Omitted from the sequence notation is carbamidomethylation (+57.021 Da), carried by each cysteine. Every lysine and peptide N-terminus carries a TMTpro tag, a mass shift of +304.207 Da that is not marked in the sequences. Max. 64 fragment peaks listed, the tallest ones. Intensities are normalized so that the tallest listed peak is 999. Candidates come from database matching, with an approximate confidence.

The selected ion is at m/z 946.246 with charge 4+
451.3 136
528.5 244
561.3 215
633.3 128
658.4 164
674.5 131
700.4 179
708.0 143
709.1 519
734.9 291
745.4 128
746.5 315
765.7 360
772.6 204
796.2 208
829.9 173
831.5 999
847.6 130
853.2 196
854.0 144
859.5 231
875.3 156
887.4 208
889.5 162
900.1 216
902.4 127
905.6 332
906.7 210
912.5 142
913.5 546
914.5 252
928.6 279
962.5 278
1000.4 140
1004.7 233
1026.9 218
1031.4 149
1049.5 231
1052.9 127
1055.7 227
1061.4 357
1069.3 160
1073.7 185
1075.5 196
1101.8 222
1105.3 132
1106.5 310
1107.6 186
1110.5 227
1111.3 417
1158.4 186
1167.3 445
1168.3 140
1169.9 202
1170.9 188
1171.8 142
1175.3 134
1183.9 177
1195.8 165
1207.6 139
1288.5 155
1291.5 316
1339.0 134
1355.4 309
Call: EAQLLTLQNTSEFDILVIGGGATGSGCALDAVTR, 90%
Theoretical neutral mass: 3780.9529 Da | Bond coverage: 19 of 33 | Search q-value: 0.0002 | Protein match: Glycerol-3-phosphate dehydrogenase, mitochondrial (GPD2, P43304) | Protein positions: 58-91
Ions assigned:
mz,ion
561.3,y5
674.5,y6
745.4,y7
905.6,y8
962.5,y9
1049.5,y10
1106.5,y11
1207.6,y12
831.5,y18^2
1075.5,y22^2
1183.9,y24^2
1291.5,y26^2
1355.4,y27^2
633.3,b3
746.5,b4
859.5,b5
1073.7,b7
709.1,b10^2
1110.5,b17^2
1167.3,b18^2
1195.8,b19^2
1288.5,b22^2
1339.0,b23^2
887.4,y8-H2O
1055.7,b7-H2O
1101.8,b17-H2O^2
906.7,y8 13C
1107.6,y11 13C

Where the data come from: The sample analysed here came from Homo sapiens. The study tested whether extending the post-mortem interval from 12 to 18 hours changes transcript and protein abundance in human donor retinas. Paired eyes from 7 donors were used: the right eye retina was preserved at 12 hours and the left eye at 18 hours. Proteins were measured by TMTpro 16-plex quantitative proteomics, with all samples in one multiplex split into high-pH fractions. The peptides come from proteins digested with trypsin. The instrument was Orbitrap Eclipse, and the fragmentation method was CID. MS2 resolution: low (0.5 m/z tolerance).